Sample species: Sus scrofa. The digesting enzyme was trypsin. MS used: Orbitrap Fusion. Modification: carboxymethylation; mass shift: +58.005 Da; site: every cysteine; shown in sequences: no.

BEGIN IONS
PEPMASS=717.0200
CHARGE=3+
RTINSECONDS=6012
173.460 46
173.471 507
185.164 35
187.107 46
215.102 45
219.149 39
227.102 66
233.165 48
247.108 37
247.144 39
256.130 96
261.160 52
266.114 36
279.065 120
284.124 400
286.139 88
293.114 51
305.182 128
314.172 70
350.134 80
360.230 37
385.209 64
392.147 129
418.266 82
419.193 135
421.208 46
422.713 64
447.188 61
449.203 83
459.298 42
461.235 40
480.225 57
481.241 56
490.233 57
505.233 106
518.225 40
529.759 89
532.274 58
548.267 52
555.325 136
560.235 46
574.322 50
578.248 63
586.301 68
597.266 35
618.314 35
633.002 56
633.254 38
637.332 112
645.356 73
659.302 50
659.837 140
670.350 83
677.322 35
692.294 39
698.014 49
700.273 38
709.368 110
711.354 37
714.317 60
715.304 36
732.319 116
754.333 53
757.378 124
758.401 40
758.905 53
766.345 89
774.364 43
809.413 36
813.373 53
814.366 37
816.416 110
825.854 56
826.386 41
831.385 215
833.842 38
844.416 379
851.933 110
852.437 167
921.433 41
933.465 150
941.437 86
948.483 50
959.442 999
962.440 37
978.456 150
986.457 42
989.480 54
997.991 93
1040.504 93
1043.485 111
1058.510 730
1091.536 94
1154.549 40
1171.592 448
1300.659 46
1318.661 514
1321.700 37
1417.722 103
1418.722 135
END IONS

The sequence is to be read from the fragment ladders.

Precursor m/z 717.0200, charge 3+, neutral mass 2148.038 Da.

y-ion series, C-terminus onward, starting at 19.018 (water plus a proton):
y? 305.182: +286.164 = a gap of unknown composition
y? 418.266: +113.084 = L/I
y? 555.325: +137.059 = H
y? 670.350: +115.025 = D
y? 757.378: +87.028 = S
y? 844.416: +87.038 = S
y? 959.442: +115.026 = D
y? 1058.510: +99.068 = V
y? 1171.592: +113.082 = L/I
y? 1318.661: +147.069 = F
y? 1417.722: +99.061 = V
Taking the last y ion from MH+ leaves 731.32 = a gap of unknown composition

Stepping through the b ions from the N-terminus, beginning from a proton (1.007):
b? 284.124: +283.117 = possibly P + W
b? 447.188: +163.064 = Y
b? 518.225: +71.037 = A
b? 633.254: +115.029 = D
b? 732.319: +99.065 = V
b? 831.385: +99.066 = V
b? 978.456: +147.071 = F
b? 1091.536: +113.080 = L/I

Together the steps give <283.117>YADVVFLVDSSDHL<286.164>, with each open stretch written as its mass. Mass does not tell L from I, so L stands for either.

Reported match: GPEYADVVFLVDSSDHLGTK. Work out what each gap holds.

GPE accounts for the 283.117 gap (calc. 283.117).
GTK accounts for the 286.164 gap (calc. 286.164).
Its calculated mass is 2148.038 Da, and the precursor gives 2148.038.

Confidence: 99%
Fragment annotation:
187.11: internal DV-CO
215.10: internal DV
219.15: internal VF-CO
227.10: internal PE
233.17: internal FL-CO
247.14: internal VF
256.13: a3
261.16: internal FL
266.11: b3-H2O
284.12: b3
286.14: internal ADV
293.11: internal EY
305.18: y3
314.17: internal DVV
350.13: internal YAD
360.23: internal VFL
385.21: internal ADVV
418.27: y4
419.19: a4
422.71: y8++
447.19: b4
449.20: internal YADV
459.30: internal VVFL
480.23: y9++
490.23: a5
518.23: b5
529.76: y10++
555.33: y5
586.30: y11++
633.25: b6
659.84: y12++
670.35: y6
698.01: y19+++
709.37: y13++
714.32: b7-H2O
732.32: b7
757.38: y7
758.91: y14++
813.37: b8-H2O
816.42: y15++
831.39: b8
844.42: y8
851.93: y16++
852.44: y16++ iso1
933.47: y17++
941.44: y9-H2O
959.44: y9
978.46: b9
989.48: y18-NH3++
997.99: y18++
1040.50: y10-H2O
1058.51: y10
1091.54: b10
1171.59: y11
1300.66: y12-H2O
1318.66: y12
1417.72: y13
1418.72: y13 iso1